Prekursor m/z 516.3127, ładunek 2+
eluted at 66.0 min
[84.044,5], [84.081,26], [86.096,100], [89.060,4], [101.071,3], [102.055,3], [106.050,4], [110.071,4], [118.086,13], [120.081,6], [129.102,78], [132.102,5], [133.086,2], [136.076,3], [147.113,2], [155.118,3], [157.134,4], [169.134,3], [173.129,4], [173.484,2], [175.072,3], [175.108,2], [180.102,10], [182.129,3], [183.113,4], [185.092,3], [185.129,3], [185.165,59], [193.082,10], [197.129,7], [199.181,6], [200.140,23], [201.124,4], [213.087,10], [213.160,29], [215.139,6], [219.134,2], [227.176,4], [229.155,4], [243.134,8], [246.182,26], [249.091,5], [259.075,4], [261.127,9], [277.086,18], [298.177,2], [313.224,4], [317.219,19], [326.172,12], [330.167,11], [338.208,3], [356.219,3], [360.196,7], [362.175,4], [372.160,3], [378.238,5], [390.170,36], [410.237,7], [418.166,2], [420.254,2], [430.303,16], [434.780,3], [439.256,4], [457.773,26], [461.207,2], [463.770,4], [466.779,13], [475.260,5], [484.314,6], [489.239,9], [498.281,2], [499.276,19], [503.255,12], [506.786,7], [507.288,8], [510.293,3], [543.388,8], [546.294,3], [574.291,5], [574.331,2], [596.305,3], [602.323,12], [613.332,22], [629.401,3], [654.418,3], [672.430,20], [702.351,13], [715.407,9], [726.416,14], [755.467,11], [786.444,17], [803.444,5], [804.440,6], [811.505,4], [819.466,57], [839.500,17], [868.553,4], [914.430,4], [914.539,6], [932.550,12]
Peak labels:
| m/z | ion |
|---|---|
| 84.044 | Imm-E-H2O |
| 84.081 | Imm-K-NH3 |
| 86.096 | Imm-L/I |
| 102.055 | Imm-E |
| 118.086 | y1 |
| 157.134 | internal IA-CO |
| 185.129 | internal IA |
| 185.165 | a2 |
| 199.181 | internal II-CO |
| 200.140 | internal AK |
| 213.160 | b2 |
| 215.139 | internal EI-CO |
| 227.176 | internal II |
| 229.155 | y2-NH3 |
| 243.134 | internal EI |
| 246.182 | y2 |
| 249.091 | internal M[+15.9949]E-CO |
| 259.075 | internal M[+15.9949]E-H2O |
| 261.127 | internal LM[+15.9949] |
| 277.086 | internal M[+15.9949]E |
| 313.224 | internal IAK |
| 317.219 | y3 |
| 338.208 | internal EII-H2O |
| 356.219 | internal EII |
| 360.196 | b3 |
| 372.160 | internal LM[+15.9949]E-H2O |
| 378.238 | y7-CH4SO^2 |
| 390.170 | internal LM[+15.9949]E |
| 410.237 | y7^2 |
| 430.303 | y4 |
| 434.780 | y8-CH4SO^2 |
| 457.773 | b8^2 |
| 466.779 | y8^2 |
| 484.314 | p-CH4SO^2 |
| 489.239 | b4 |
| 503.255 | internal LM[+15.9949]EI |
| 543.388 | y5 |
| 574.331 | a5 |
| 602.323 | b5 |
| 654.418 | y6-H2O |
| 672.430 | y6 |
| 715.407 | b6 |
| 755.467 | y7-CH4SO |
| 786.444 | b7 |
| 819.466 | y7 |
| 868.553 | y8-CH4SO |
| 914.539 | b8 |
| 932.550 | y8 |
Rank 1: VLM[+15.9949]EIIAKV, 0.99
PTMs: oxidation on M3
Formula: C47H86N10O13S
Monoisotopic mass: 1030.6097 Da
Precursor mass error: +1.2 ppm
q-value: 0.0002
Protein: Serine/threonine-protein kinase ATR (ATR, Q13535)
Species: Homo sapiens
Neutral mass: 1030.611 Da
Residues the ladder does not order: none

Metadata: The sample was obtained from Homo sapiens. Sample details: run type: fraction series; strain: SK-N-MC expressing HLA-A*02:01; material: cells; health: Ewing sarcoma; treatment: interferon gamma; dose: 100 IU/mL; time: 24 h; extract: HLA class I peptides (bb7.2 immunoprecipitation); fraction: 1. The peptides were measured without protease digestion. Instrument: Orbitrap Fusion (fragmentation by HCD).